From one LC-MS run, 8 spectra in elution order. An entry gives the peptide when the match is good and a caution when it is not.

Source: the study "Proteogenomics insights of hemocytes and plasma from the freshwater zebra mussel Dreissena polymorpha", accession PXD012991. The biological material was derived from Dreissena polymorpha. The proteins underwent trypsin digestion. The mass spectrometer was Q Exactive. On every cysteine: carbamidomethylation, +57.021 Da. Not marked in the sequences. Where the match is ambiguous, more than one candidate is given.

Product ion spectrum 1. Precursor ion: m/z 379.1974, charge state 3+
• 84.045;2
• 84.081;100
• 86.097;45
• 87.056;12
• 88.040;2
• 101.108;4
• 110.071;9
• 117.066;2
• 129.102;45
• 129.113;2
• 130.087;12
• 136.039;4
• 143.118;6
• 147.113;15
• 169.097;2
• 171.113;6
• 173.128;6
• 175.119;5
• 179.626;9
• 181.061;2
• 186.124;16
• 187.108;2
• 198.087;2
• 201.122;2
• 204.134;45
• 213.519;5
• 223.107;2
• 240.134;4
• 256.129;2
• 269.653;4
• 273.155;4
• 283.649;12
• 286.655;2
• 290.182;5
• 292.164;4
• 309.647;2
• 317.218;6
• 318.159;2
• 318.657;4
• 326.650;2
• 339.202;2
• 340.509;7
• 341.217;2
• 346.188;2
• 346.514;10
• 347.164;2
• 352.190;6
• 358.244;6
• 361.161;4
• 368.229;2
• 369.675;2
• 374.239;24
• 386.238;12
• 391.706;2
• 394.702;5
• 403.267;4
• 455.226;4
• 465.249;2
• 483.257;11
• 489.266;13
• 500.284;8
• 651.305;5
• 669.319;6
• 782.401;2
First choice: KGSINM(+15.99)DGLGK 99%
Intensity explained: 75%
Ions assigned:
m/z 84.081: immonium K-17
m/z 86.097: immonium L/I
m/z 87.056: immonium N
m/z 88.040: immonium D
m/z 101.108: a1
m/z 129.102: y1-18
m/z 130.087: y1-17
m/z 143.118: internal-GL-28
m/z 147.113: y1
m/z 169.097: b2-17
m/z 171.113: internal-GL
m/z 173.128: internal-SI-28
m/z 186.124: b2
m/z 187.108: y2-17
m/z 201.122: internal-SI
m/z 204.134: y2
m/z 256.129: b3-17
m/z 273.155: b3
m/z 286.655: y6-64^2
m/z 309.647: y6-18^2
m/z 317.218: y3
m/z 318.657: y6^2
m/z 358.244: a4
m/z 368.229: b4-18
m/z 374.239: y4
m/z 386.238: b4
m/z 483.257: b5-17
m/z 489.266: y5
m/z 500.284: b5

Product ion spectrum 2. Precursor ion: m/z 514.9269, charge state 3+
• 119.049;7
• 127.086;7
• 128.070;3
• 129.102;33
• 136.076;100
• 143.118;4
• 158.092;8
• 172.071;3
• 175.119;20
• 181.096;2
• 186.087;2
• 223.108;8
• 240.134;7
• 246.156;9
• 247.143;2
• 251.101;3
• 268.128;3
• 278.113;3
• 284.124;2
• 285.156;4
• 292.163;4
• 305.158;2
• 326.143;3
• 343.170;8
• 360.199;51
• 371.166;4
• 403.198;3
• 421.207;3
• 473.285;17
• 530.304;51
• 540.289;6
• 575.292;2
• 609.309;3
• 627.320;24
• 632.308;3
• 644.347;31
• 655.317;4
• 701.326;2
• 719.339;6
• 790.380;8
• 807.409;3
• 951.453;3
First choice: not identified

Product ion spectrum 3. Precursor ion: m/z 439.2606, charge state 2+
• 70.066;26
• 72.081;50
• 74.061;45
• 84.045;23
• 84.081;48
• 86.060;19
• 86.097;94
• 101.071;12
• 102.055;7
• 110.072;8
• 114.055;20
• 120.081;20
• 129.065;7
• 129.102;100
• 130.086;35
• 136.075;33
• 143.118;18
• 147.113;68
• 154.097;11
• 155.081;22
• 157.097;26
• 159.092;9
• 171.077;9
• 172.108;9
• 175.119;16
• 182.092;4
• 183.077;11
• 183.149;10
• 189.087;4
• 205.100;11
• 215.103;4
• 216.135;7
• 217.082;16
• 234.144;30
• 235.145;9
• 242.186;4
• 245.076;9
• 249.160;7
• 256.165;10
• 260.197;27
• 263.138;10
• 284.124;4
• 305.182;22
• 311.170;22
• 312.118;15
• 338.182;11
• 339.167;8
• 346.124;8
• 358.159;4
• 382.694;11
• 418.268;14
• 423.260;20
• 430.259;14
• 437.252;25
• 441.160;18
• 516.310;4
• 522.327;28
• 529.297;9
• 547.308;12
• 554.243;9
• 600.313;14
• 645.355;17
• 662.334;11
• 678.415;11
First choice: QAGVVYLK 95%
Intensity explained: 54%
Ions assigned:
m/z 72.081: immonium V
m/z 84.045: immonium Q-17
m/z 84.081: immonium K-17
m/z 86.097: immonium L/I
m/z 101.071: a1
m/z 129.102: y1-18
m/z 130.086: y1-17
m/z 136.075: immonium Y
m/z 147.113: y1
m/z 172.108: a2
m/z 182.092: b2-18
m/z 183.077: b2-17
m/z 242.186: y2-18
m/z 256.165: internal-GVV
m/z 260.197: y2
m/z 338.182: b4-18
m/z 339.167: b4-17
m/z 423.260: y3
m/z 430.259: precursor-18^2
m/z 437.252: b5-18
m/z 522.327: y4
m/z 600.313: b6-18
m/z 678.415: y6

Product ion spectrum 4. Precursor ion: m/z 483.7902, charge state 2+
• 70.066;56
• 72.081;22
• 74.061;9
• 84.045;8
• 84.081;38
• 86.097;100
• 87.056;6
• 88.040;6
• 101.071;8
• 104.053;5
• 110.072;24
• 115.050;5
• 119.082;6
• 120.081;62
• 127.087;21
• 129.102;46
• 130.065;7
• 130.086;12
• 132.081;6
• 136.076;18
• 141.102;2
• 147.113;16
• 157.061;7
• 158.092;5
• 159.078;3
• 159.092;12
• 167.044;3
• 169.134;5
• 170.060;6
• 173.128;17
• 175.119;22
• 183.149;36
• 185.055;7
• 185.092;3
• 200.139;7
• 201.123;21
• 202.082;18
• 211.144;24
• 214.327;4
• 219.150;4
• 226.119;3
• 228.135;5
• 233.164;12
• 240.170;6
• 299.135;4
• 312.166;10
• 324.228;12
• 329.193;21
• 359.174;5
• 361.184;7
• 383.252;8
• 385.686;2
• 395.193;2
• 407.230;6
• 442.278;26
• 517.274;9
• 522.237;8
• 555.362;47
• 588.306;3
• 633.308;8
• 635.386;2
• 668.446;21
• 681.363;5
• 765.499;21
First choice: unassigned

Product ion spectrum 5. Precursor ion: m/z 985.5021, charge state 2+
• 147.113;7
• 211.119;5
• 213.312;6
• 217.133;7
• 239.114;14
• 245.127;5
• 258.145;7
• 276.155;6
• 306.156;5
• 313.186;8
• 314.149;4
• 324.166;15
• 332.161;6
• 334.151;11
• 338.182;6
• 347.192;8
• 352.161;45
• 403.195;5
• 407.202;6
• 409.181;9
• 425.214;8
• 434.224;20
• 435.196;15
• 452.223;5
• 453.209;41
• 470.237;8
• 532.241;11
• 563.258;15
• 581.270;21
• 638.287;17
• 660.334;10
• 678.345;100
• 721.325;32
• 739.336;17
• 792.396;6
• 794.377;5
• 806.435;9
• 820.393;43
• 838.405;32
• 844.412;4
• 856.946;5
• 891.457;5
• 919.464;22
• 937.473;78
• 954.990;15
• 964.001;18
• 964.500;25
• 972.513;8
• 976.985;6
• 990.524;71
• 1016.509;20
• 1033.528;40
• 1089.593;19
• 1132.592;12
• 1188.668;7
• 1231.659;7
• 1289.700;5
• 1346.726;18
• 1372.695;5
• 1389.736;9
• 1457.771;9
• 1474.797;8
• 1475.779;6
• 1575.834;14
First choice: unidentified

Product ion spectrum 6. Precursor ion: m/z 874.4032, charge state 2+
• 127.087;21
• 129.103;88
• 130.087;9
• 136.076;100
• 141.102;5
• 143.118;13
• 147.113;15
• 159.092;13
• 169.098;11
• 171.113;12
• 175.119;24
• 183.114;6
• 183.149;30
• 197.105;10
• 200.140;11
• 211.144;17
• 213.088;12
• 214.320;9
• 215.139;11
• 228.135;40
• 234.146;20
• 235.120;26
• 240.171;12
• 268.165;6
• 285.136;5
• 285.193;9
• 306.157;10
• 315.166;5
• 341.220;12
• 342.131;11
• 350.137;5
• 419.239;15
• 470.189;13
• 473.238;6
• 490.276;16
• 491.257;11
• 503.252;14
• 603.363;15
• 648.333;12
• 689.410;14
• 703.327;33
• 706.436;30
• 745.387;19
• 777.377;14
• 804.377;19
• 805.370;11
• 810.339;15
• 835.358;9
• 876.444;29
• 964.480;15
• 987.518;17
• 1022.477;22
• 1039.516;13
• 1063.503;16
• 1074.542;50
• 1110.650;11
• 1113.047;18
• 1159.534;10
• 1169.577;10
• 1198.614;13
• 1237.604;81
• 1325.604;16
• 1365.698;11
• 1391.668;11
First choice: no reliable match

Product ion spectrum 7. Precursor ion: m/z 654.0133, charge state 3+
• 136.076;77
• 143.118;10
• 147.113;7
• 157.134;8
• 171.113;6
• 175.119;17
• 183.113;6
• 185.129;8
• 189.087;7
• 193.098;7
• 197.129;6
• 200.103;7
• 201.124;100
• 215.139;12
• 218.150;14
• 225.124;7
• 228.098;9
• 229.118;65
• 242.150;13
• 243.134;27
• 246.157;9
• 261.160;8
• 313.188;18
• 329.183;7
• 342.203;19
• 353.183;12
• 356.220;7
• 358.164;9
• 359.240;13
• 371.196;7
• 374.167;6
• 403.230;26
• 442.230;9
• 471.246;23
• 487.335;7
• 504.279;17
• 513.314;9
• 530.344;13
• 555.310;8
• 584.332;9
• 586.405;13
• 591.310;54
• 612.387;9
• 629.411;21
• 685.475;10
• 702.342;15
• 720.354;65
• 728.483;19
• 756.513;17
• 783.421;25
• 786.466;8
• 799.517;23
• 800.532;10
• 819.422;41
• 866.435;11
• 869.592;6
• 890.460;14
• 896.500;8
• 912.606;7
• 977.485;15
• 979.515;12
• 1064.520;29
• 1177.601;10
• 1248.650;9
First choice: DLLELQALSSAVESTGQAK 99%
Intensity explained: 66%
Ions assigned:
m/z 143.118: internal-AV-28
m/z 147.113: y1
m/z 157.134: internal-AL-28
m/z 171.113: internal-AV
m/z 185.129: internal-AL
m/z 189.087: internal-ST
m/z 200.103: internal-QA
m/z 201.124: a2
m/z 215.139: internal-LE-28
m/z 218.150: y2
m/z 225.124: internal-LE-18
m/z 229.118: b2
m/z 242.150: internal-LQ
m/z 243.134: internal-LE
m/z 313.188: internal-LQA
m/z 329.183: y3-17
m/z 342.203: b3
m/z 353.183: internal-ELQ-18
m/z 356.220: internal-LLE
m/z 371.196: internal-ELQ
m/z 374.167: internal-STGQ
m/z 403.230: y4
m/z 442.230: internal-ELQA
m/z 471.246: b4
m/z 504.279: y5
m/z 584.332: b5
m/z 591.310: y6
m/z 702.342: y7-18
m/z 720.354: y7
m/z 783.421: b7
m/z 819.422: y8
m/z 890.460: y9
m/z 977.485: y10
m/z 1064.520: y11
m/z 1177.601: y12
m/z 1248.650: y13

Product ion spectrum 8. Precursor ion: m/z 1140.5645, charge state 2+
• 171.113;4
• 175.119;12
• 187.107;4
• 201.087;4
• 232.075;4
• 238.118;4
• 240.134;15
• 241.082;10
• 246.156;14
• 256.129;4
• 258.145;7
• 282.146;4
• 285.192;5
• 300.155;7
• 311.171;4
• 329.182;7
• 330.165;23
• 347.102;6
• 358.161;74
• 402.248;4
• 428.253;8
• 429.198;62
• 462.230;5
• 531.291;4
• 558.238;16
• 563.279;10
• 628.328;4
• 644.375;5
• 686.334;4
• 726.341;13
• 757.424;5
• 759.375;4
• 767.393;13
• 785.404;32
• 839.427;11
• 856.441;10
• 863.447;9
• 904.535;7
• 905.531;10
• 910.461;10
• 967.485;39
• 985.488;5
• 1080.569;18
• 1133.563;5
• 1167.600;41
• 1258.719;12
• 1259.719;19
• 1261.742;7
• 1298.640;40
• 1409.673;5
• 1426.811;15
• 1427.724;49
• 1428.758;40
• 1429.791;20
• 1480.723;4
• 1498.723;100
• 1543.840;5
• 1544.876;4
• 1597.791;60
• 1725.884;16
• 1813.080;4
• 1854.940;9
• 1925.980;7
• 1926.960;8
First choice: none found